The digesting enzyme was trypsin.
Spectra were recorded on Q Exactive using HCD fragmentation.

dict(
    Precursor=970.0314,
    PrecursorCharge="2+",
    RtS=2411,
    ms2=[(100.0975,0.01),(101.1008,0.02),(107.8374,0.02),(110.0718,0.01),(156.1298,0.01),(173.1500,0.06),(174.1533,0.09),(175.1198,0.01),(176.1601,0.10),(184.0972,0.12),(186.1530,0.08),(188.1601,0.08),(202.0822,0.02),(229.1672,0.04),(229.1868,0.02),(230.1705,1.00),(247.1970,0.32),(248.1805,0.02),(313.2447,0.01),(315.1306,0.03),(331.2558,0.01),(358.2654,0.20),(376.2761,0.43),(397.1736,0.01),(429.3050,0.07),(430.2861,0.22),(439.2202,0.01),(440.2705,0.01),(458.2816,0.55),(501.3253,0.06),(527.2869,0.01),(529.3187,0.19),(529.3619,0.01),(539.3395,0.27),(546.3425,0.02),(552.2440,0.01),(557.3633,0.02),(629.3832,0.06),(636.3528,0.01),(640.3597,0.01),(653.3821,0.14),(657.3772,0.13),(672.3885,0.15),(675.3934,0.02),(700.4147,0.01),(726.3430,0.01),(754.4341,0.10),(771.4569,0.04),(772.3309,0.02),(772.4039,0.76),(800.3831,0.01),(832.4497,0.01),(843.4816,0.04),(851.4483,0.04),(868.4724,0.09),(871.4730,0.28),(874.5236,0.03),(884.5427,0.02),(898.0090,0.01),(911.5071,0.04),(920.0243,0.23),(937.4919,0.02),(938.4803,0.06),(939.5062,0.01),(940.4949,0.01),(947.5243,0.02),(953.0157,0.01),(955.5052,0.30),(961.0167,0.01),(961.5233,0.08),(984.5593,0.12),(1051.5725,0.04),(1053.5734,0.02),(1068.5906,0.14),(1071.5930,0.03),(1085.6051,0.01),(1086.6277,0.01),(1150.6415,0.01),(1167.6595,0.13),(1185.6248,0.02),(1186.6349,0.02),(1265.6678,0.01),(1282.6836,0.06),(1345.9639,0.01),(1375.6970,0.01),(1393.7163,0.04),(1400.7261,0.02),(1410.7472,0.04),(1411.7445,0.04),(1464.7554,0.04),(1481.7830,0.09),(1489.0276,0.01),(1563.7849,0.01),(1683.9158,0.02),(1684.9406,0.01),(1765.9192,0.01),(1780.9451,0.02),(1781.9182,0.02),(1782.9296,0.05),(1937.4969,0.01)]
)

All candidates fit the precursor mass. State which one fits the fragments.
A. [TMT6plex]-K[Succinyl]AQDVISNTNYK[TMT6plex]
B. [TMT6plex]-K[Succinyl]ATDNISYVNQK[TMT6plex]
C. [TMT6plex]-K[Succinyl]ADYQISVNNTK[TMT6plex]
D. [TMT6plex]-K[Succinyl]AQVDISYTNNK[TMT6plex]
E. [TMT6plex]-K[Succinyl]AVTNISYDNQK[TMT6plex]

Which one? A, [TMT6plex]-K[Succinyl]AQDVISNTNYK[TMT6plex]. b and y ion matches: 21 for A, 6 for B, 6 for C, 14 for D and 7 for E.

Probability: 90%
What each peak is: internal SN (202.0822), cleaved tag (230.1705), internal AQD (315.1306), y1-H2O (358.2654), y1 (376.2761), a1 (430.2861), b1 (458.2816), a2 (501.3253), b2 (529.3187), y2 (539.3395), a3 (629.3832), y3-NH3 (636.3528), y3 (653.3821), b3 (657.3772), y4 (754.4341), b4 (772.4039), a5 (843.4816), y5-NH3 (851.4483), y5 (868.4724), b5 (871.4730), y6-H2O (937.4919), y6-NH3 (938.4803), y6 (955.5052), precursor-NH3(2+) (961.5233), b6 (984.5593), y7-NH3 (1051.5725), b7-H2O (1053.5734), y7 (1068.5906), b7 (1071.5930), y8-NH3 (1150.6415), y8 (1167.6595), b8 (1185.6248), b8 M+1 (1186.6349), y9-NH3 (1265.6678), y9 (1282.6836), y10-NH3 (1393.7163), b10 (1400.7261), y10 (1410.7472), y10 M+1 (1411.7445), y11-NH3 (1464.7554), y11 (1481.7830), b11 (1563.7849)